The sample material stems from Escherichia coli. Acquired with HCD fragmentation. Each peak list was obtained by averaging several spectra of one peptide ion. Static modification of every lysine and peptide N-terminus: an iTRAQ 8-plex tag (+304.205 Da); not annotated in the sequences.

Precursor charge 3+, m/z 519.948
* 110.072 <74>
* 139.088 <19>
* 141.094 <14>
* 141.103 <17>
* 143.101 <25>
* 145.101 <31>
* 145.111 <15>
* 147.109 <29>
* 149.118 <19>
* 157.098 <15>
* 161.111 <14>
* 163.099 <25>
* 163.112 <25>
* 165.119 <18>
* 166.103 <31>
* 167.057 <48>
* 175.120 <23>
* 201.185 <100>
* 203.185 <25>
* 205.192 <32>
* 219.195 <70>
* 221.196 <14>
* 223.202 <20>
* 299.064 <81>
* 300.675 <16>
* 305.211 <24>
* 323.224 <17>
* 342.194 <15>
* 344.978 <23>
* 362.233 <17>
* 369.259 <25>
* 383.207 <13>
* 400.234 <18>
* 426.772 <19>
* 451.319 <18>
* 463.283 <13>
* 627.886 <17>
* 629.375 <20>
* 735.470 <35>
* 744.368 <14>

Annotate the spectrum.
175.120 y1
400.234 y3
744.368 y6
362.233 b1
463.283 b2
300.675 b3++
383.207 y3-NH3
342.194 b4-H2O++
110.072 immonium H
305.211 intact tag

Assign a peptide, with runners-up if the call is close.
GTHTLESQPQR
Estimated confidence: 0.99

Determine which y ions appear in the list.
y1, y3 and y6.